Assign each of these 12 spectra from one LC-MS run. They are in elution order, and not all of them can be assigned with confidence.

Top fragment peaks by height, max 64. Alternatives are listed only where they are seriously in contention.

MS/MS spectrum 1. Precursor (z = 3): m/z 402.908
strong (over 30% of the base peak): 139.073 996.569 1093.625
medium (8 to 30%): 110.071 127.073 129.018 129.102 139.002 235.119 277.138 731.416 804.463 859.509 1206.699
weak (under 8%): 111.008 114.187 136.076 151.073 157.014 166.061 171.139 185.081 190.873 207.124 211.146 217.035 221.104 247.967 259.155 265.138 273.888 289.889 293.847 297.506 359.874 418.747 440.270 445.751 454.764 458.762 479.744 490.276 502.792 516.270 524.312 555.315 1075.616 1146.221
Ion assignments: none made
Candidate sequences: unidentified

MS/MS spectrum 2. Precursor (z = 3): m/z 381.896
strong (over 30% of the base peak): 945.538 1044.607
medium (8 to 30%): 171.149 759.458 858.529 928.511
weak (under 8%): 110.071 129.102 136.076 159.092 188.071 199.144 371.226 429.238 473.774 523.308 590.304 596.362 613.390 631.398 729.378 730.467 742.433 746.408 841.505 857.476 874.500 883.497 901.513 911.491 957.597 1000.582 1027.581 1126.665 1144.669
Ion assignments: 590.30 y4+, 746.41 y5+ +R, 874.50 y6+ +K, 945.54 y7+ +A, 1044.61 y8+ +V, 199.14 b2+ +VV, 729.38 y5-NH3+, 857.48 y6-NH3+, 429.24 y6-NH3++, 928.51 y7-NH3+, 1027.58 y8-NH3+, 171.15 a2+, 159.09 immonium W
Candidate sequences:
1. VVAKRTRQW (98%)
Share of listed intensity explained: 72%; Cleavages seen: 5 of 8

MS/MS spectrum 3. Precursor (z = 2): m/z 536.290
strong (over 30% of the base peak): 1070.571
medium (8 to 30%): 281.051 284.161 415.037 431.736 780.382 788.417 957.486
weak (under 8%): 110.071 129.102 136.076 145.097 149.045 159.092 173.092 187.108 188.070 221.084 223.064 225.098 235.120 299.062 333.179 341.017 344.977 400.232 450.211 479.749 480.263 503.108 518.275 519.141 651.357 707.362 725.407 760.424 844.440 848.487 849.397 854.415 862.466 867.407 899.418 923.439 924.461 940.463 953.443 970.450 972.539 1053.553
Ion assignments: none made
Candidate sequences: unknown

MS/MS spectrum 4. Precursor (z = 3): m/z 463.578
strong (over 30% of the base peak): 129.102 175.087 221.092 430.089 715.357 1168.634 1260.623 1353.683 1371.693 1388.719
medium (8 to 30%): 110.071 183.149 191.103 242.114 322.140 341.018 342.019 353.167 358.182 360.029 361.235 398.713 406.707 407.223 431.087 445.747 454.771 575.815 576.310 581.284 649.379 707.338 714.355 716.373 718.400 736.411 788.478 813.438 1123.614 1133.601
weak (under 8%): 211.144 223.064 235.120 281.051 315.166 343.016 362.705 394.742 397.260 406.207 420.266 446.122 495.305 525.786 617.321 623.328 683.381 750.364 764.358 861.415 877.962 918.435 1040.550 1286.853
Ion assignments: none made
Candidate sequences: none found

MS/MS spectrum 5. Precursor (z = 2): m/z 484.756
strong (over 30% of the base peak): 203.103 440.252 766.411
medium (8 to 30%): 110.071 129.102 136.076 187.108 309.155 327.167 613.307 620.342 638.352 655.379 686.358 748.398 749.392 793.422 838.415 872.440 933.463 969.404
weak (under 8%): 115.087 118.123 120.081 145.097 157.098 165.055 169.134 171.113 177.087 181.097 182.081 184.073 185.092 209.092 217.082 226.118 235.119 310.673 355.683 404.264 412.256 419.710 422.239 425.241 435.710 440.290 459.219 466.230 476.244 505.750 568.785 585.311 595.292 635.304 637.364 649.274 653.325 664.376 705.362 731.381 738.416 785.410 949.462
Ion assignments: 203.10 y2+ +PS, 440.25 b4+, 638.35 b6+ +PT, 766.41 b7+ +Q, 185.09 y2-H2O+, 422.24 b4-H2O+, 620.34 b6-H2O+, 748.40 b7-H2O+, 749.39 b7-NH3+, 412.26 a4+, 738.42 a7+, 476.24 prec-NH3++, 309.16 int PTQ-H2O, 327.17 int PTQ, 653.33 int PTQPTQ
Candidate sequences:
1. LPTQPTQPS (75%)
2. other (25%)

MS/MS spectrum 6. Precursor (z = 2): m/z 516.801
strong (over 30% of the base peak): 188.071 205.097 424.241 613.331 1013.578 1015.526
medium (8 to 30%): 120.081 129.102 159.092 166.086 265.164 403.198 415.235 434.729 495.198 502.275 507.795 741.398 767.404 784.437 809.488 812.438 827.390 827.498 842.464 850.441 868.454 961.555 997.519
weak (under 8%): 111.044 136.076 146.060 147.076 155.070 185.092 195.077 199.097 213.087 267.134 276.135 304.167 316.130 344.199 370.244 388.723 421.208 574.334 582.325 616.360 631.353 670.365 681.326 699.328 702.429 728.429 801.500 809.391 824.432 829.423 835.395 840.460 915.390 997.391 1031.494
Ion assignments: none made
Candidate sequences: no peptide assigned
Several fragments fit a peptide of similar m/z: ETVKAAKVW (2+, m/z 516.30): 205.10 y1+, 304.17 y2+, 574.33 y5+, 702.43 y6+, 728.43 b7+, 801.50 y7+, 827.50 b8+

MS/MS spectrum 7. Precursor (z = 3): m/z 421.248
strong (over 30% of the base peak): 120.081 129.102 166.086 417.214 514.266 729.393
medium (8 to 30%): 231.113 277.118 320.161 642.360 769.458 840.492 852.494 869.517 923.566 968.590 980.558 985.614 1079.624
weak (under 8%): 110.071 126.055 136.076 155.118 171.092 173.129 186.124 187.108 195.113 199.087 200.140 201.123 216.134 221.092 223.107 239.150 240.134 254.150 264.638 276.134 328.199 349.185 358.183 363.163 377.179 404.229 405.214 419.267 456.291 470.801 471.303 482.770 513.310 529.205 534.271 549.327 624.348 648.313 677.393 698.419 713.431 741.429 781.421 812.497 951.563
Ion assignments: 166.09 y1+ +F, 200.14 b2+ +KA, 328.20 b4+ +AG, 456.29 b5+ +K, 513.31 b6+ +G, 869.52 b9+ +KLD, 968.59 b10+ +V, 276.13 y2-H2O+, 277.12 y2-NH3+, 254.15 b3-NH3+, 852.49 b9-NH3+, 951.56 b10-NH3+, 1079.62 b11-NH3+, 120.08 immonium F
Candidate sequences:
1. KAAGKGKLDVQF (95%)
Share of listed intensity explained: 25%; Cleavages seen: 7 of 11

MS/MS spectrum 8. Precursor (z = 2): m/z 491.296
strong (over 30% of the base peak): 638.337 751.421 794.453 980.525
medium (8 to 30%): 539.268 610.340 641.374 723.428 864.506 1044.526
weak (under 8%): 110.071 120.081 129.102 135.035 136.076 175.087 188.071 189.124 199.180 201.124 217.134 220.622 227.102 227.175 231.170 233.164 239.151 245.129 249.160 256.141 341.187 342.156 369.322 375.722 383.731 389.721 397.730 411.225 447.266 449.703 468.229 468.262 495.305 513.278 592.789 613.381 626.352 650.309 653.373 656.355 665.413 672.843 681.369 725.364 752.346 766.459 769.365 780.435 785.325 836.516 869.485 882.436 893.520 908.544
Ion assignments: 231.17 y2+ +LV, 468.23 b4+, 539.27 b5+ +A, 638.34 b6+ +V, 751.42 b7+ +L, 864.51 b8+ +L, 610.34 a6+, 723.43 a7+, 836.52 a8+, 199.18 int LL-CO, 227.18 int LL, 110.07 immonium H
Candidate sequences:
1. SRSHAVLLV (90%)
Share of listed intensity explained: 55%; Cleavages seen: 5 of 8

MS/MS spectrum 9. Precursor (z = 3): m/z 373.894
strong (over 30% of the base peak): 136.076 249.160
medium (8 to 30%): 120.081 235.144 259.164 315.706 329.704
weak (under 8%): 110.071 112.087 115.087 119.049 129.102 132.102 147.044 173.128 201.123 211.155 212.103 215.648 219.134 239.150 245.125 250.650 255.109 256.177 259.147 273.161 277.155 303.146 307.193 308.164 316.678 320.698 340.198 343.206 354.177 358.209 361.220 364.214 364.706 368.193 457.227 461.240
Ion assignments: none made
Candidate sequences: no reliable match

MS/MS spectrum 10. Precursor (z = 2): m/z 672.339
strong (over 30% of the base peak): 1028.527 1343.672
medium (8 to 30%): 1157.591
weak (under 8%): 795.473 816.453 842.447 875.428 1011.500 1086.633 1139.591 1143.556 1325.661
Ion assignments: 816.45 y6+, 1028.53 y8+ +PD, 1143.56 y9+ +D, 1139.59 b10+, 1011.50 y8-NH3+, 1343.67 prec+
Candidate sequences:
1. LSDPDEVARRW (90%)
Share of listed intensity explained: 89%; Cleavages seen: 4 of 10

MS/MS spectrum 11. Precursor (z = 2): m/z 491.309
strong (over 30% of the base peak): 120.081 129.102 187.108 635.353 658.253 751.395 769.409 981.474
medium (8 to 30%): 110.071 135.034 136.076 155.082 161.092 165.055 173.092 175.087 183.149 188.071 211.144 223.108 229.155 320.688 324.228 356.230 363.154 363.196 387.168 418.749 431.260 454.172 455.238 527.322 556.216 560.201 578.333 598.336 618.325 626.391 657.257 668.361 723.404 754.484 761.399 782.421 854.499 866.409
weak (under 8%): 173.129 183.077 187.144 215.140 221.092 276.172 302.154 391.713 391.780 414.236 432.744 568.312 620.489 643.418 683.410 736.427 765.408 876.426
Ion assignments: none made
Candidate sequences: no peptide assigned

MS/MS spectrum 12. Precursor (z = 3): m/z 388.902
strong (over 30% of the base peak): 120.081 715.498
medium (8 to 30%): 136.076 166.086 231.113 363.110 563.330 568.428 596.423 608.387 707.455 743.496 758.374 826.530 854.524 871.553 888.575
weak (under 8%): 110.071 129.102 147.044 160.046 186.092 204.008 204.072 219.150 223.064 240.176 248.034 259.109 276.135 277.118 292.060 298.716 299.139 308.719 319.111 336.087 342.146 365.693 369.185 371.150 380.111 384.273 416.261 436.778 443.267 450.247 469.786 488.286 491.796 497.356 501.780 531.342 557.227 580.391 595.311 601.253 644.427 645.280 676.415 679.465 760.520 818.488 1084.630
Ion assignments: 166.09 y1+ +F, 384.27 b3+ +RVK, 497.36 b4+ +L, 596.42 b5+ +V, 298.72 b5++, 743.50 b6+ +F, 871.55 b7+ +Q, 276.14 y2-H2O+, 277.12 y2-NH3+, 120.08 b2-NH3++, 240.18 b4-H2O++, 854.52 b7-NH3+, 491.80 b8-NH3++, 568.43 a5+, 715.50 a6+, 488.29 int LVFQ
Candidate sequences:
1. RVKLVFQQF (99%)
Share of listed intensity explained: 52%; Cleavages seen: 6 of 8

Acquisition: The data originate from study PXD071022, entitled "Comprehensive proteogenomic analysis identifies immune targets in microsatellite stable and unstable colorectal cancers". Material from Homo sapiens was analysed. Sample details: material: primary tumor tissue (colon); clinical group: colorectal adenocarcinoma; extract: HLA class I peptides (W6/32 immunoprecipitation). Digestion: none; peptides measured without protease treatment. The data come from Orbitrap Ascend.